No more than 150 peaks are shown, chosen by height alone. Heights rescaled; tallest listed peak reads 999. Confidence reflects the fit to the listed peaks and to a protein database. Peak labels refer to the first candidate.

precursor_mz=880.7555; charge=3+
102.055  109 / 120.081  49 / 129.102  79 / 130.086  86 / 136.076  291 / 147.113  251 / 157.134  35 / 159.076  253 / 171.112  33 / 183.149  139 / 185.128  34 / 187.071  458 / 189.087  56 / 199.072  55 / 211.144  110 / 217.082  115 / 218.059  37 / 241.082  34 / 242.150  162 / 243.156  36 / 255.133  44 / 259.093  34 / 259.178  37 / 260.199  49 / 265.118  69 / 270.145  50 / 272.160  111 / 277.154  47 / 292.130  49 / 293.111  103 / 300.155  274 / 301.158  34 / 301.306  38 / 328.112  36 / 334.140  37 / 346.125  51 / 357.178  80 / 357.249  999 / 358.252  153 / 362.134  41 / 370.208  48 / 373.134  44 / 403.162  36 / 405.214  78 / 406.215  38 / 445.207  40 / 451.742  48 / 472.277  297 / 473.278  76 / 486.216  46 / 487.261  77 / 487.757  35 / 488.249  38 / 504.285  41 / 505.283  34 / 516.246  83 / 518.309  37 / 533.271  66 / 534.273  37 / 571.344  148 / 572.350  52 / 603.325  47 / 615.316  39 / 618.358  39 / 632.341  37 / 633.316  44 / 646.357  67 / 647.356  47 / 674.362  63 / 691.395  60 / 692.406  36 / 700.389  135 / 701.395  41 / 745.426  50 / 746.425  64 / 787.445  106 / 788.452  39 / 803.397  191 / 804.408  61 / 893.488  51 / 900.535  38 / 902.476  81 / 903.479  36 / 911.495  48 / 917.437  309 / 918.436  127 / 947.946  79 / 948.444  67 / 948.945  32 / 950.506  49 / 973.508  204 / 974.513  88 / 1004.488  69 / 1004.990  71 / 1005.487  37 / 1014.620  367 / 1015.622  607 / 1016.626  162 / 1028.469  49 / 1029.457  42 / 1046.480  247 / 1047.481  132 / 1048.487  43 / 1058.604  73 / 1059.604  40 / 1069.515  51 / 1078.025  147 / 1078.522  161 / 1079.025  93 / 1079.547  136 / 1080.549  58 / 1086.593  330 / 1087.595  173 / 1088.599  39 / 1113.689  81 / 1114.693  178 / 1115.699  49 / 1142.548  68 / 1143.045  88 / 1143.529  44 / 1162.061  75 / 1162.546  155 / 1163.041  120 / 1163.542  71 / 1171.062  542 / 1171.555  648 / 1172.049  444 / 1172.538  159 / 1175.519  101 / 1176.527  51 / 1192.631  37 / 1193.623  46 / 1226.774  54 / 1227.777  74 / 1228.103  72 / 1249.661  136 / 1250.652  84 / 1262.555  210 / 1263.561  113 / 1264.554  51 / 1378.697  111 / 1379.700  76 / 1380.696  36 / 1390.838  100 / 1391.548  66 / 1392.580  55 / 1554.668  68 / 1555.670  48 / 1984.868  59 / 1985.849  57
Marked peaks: 147.113 [y1], 260.199 [y2], 357.249 [y3], 472.277 [y4], 571.344 [y5], 700.389 [y6], 803.397 [y7], 917.437 [y8], 1046.480 [y9], 1175.519 [y10], 1262.555 [y11], 1554.668 [y13], 947.946 [y16^2], 1004.488 [y17^2], 1078.025 [y18^2], 1142.548 [y19^2], 1171.062 [y20^2], 187.071 [b2], 300.155 [b3], 357.178 [b4], 486.216 [b5], 902.476 [b8], 451.742 [b8^2], 973.508 [b9], 487.261 [b9^2], 1086.593 [b10], 1249.661 [b11], 1378.697 [b12], 129.102 [y1-H2O], 130.086 [y1-NH3], 1028.469 [y9-H2O], 1029.457 [y9-NH3], 1069.515 [y18-NH3^2], 1162.061 [y20-H2O^2], 1162.546 [y20-NH3^2], 159.076 [a2], 272.160 [a3], 1058.604 [a10], 157.134 [int AI-CO], 171.112 [int IG], 183.149 [int PI-CO], 185.128 [int AI], 189.087 [int ES-CO], 199.072 [int ES-H2O], 211.144 [int PI], 217.082 [int ES], 218.059 [int NC], 241.082 [int EE-H2O], 242.150 [int AIG], 259.093 [int EE], 265.118 [int YE-CO], 277.154 [int LY], 293.111 [int YE], 328.112 [int ESE-H2O], 334.140 [int GEF], 346.125 [int ESE], 373.134 [int EEN], 102.055 [imm E], 120.081 [imm F], 136.076 [imm Y], 301.158 [b3 M+1], 358.252 [y3 M+1], 473.278 [y4 M+1], 572.350 [y5 M+1], 701.395 [y6 M+1], 804.408 [y7 M+1], 903.479 [b8 M+1], 918.436 [y8 M+1], 948.444 [y16^2 M+1], 948.945 [y16^2 M+2], 974.513 [b9 M+1], 1004.990 [y17^2 M+1], 1005.487 [y17^2 M+2], 1047.481 [y9 M+1], 1048.487 [y9 M+2], 1059.604 [a10 M+1], 1078.522 [y18^2 M+1], 1079.025 [y18^2 M+2], 1087.595 [b10 M+1], 1088.599 [b10 M+2], 1143.045 [y19^2 M+1], 1163.041 [y20-NH3^2 M+1], 1163.542 [y20-NH3^2 M+2], 1171.555 [y20^2 M+1], 1172.049 [y20^2 M+2], 1176.527 [y10 M+1], 1263.561 [y11 M+1], 1264.554 [y11 M+2], 1379.700 [b12 M+1], 1380.696 [b12 M+2], 1555.670 [y13 M+1]
Ranking:
1. DAIGEFIRALYESEENCEVDPIK - almost certain, 99%
Modified residues: none
Molecular formula: C115H178N28O41S
Theoretical neutral mass: 2639.2425 Da
Intensity explained: 73%
Source protein: Ras/Rap GTPase-activating protein SynGAP (Syngap1, F6SEU4)
Taxon: Mus musculus
Neutral mass: 2639.245 Da
Residues whose order the peaks leave open: D1-A2

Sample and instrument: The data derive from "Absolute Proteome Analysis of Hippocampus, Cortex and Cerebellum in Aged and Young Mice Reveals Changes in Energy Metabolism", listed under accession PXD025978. Material from Mus musculus was analysed. Sample details: strain: C57BL/10J; extract: SDS lysate, MED FASP LysC and trypsin digest. Cleavage enzyme: trypsin. Which instrument and fragmentation? Q Exactive HF and HCD.